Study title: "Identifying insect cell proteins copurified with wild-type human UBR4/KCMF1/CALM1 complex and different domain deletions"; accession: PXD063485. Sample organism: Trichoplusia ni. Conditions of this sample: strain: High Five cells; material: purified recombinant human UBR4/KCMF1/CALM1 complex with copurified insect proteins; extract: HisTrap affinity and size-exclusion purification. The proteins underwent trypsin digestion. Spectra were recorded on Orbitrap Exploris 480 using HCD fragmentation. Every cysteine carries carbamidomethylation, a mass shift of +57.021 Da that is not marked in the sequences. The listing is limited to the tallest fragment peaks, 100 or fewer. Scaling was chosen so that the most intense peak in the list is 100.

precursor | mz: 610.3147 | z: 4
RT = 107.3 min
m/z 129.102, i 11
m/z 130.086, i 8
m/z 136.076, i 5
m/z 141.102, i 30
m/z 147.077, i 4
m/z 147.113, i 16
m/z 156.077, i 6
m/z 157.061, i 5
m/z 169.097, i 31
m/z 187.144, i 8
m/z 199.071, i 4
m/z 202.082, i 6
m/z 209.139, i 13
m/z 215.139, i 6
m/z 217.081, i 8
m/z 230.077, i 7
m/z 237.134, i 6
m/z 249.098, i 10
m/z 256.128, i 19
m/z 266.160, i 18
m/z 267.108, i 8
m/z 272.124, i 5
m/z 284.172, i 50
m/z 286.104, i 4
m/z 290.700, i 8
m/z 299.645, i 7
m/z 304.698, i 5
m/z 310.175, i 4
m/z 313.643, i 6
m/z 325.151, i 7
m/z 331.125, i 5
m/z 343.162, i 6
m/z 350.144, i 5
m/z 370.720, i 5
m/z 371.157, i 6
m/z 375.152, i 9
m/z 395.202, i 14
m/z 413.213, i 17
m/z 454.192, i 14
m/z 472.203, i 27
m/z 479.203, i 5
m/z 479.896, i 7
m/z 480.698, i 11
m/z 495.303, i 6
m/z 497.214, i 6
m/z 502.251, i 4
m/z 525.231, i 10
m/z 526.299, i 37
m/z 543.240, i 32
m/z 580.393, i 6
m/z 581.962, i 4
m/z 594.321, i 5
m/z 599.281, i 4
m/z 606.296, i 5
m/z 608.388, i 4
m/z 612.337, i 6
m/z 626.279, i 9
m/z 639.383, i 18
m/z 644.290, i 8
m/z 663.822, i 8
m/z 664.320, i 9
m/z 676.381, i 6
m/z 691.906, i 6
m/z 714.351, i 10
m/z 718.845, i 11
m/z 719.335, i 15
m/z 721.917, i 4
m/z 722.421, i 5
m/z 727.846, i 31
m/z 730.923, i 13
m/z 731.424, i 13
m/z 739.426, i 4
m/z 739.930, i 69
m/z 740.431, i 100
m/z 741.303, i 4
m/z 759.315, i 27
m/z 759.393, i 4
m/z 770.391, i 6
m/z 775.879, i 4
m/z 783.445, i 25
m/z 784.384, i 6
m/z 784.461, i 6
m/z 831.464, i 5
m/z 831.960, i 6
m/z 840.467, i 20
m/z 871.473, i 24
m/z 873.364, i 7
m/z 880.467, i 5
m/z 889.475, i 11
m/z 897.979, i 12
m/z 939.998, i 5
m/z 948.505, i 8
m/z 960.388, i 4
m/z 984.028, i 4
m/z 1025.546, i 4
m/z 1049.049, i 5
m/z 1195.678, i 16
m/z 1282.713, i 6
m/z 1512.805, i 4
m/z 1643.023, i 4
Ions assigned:
- 147.113: y1
- 284.172: y2
- 413.213: y3
- 526.299: y4
- 639.383: y5
- 740.431: y6
- 370.720: y6++
- 871.473: y7
- 739.930: y12++
- 783.445: y13++
- 840.467: y14++
- 897.979: y15++
- 948.505: y16++
- 984.028: y17++
- 169.097: b2
- 256.128: b3
- 343.162: b4
- 472.203: b5
- 543.240: b6
- 644.290: b7
- 759.315: b8
- 873.364: b9
- 960.388: b10
- 663.822: b13++
- 727.846: b14++
- 784.384: b15++
- 129.102: y1-H2O
- 130.086: y1-NH3
- 266.160: y2-H2O
- 395.202: y3-H2O
- 722.421: y6-H2O
- 730.923: y12-H2O++
- 731.424: y12-NH3++
- 831.464: y14-H2O++
- 831.960: y14-NH3++
- 889.475: y15-NH3++
- 939.998: y16-NH3++
- 325.151: b4-H2O
- 454.192: b5-H2O
- 525.231: b6-H2O
- 626.279: b7-H2O
- 741.303: b8-H2O
- 718.845: b14-H2O++
- 719.335: b14-NH3++
- 775.879: b15-NH3++
- 141.102: a2
- 187.144: TI-CO internal
- 199.071: SE-H2O internal
- 202.082: NS internal
- 215.139: TI internal
- 217.081: SE internal
- 230.077: DN internal
- 249.098: EH-H2O internal
- 267.108: EH internal
- 331.125: TDN internal
- 375.152: ASSE internal
- 495.303: PIRQ internal
- 608.388: PIRQI internal
- 739.426: PIRQIM internal
- 664.320: b13++ iso1
Proposed peptides: {"PASSEATDNSPIRQIMTIIEHK": "99%"}
Modified residues: none | Mass error: +1.1 ppm | Explained intensity: 79%